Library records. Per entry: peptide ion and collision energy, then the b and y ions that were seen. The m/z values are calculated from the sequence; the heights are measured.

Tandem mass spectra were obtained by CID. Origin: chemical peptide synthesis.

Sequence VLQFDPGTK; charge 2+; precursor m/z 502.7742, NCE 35
147.11 1 y1
201.62 1 y4(2+)
213.16 33 b2
248.16 1 y2
259.13 1 y5(2+)
305.18 1 y3
332.67 1 y6(2+)
341.22 30 b3
396.70 83 y7(2+)
402.23 54 y4
453.24 17 y8(2+)
488.29 7 b4
517.26 12 y5
603.31 30 b5
664.33 79 y6
700.37 1 b6
757.39 1 b7
792.39 100 y7
858.44 2 b8
905.47 3 y8

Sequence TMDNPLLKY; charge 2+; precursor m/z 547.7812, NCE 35
182.08 14 y1
233.10 18 b2
310.18 38 y2
317.20 1 y5(2+)
348.12 8 b3
374.22 1 y6(2+)
423.26 13 y3
457.24 19 b8(2+)
462.17 10 b4
497.26 7 y8(2+)
536.34 2 y4
559.22 1 b5
633.40 18 y5
672.30 10 b6
747.44 17 y6
785.39 42 b7
862.47 100 y7
913.48 30 b8
993.51 2 y8

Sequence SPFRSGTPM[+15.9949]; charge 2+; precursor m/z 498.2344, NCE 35
166.05 11 y1
185.09 4 b2
263.11 83 y2
288.15 1 b5(2+)
316.66 1 b6(2+)
332.16 3 b3
364.15 8 y3
367.19 1 b7(2+)
415.71 9 b8(2+)
421.18 1 y4
454.72 7 y8(2+)
488.26 8 b4
508.21 1 y5
575.29 4 b5
632.32 10 b6
664.31 5 y6
733.36 100 b7
811.38 7 y7
830.42 8 b8
908.43 1 y8

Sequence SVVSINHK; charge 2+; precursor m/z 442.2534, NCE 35
147.11 2 y1
187.11 40 b2
256.15 1 y4(2+)
284.17 2 y2
286.18 12 b3
299.67 1 y5(2+)
349.20 98 y6(2+)
369.20 1 b7(2+)
373.21 4 b4
398.21 13 y3
398.74 13 y7(2+)
486.29 1 b5
511.30 11 y4
598.33 69 y5
600.34 1 b6
697.40 100 y6
737.39 4 b7
796.47 1 y7

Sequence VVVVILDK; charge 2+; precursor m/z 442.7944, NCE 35
147.11 1 y1
199.14 34 b2
244.66 1 y4(2+)
262.14 4 y2
294.19 1 y5(2+)
298.21 10 b3
343.73 4 y6(2+)
375.22 6 y3
393.26 1 y7(2+)
397.28 6 b4
488.31 10 y4
510.36 4 b5
587.38 23 y5
623.45 4 b6
686.44 100 y6
738.48 1 b7
785.51 2 y7

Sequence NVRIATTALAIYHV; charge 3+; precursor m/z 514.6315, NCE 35
214.12 1 b2
242.16 1 b4(2+)
255.15 3 y2
266.15 1 y4(2+)
277.67 1 b5(2+)
301.67 3 y5(2+)
328.20 2 b6(2+)
358.21 5 y6(2+)
370.22 32 b3
393.73 2 y7(2+)
414.24 19 b8(2+)
418.21 15 y3
444.25 8 y8(2+)
470.78 50 b9(2+)
483.30 4 b4
506.30 13 b10(2+)
530.30 1 y10(2+)
531.29 25 y4
554.34 4 b5
562.84 18 b11(2+)
602.33 31 y5
644.37 5 b12(2+)
655.39 2 b6
664.89 1 y12(2+)
712.90 100 b13(2+)
715.41 11 y6
756.44 5 b7
786.45 5 y7
827.47 7 b8
887.50 1 y8
940.56 1 b9
988.55 1 y9
1011.59 1 b10
1124.68 1 b11

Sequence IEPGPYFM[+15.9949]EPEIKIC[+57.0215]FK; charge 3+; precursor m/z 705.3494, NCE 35
243.13 6 b2
294.18 1 y2
340.19 1 b3
348.20 1 y5(2+)
397.21 1 b4
404.74 1 y6(2+)
454.21 1 y3
469.26 1 y7(2+)
494.26 1 b5
517.79 2 y8(2+)
567.30 1 y4
582.31 1 y9(2+)
655.83 1 y10(2+)
657.32 1 b6
774.38 1 b13(2+)
804.39 1 b7
808.47 1 y6
810.89 1 y12(2+)
859.42 3 y13(2+)
887.93 2 y14(2+)
910.93 1 b15(2+)
936.46 100 y15(2+)
937.52 33 y7
984.47 1 b16(2+)
1000.98 1 y16(2+)
1034.57 1 y8
1080.47 1 b9
1177.52 1 b10
1306.57 1 b11
1310.65 1 y10
1457.72 1 y11

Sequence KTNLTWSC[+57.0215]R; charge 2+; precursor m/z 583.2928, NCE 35
175.12 2 y1
229.14 1 b4(2+)
230.15 5 b2
335.15 5 y2
344.19 2 b3
355.16 1 y5(2+)
411.70 1 y6(2+)
416.22 1 b7(2+)
422.18 28 y3
457.28 8 b4
468.72 1 y7(2+)
496.24 1 b8(2+)
519.25 5 y8(2+)
558.32 9 b5
608.26 53 y4
709.31 100 y5
744.40 6 b6
822.39 29 y6
831.44 3 b7
936.44 66 y7
991.47 4 b8
1037.48 99 y8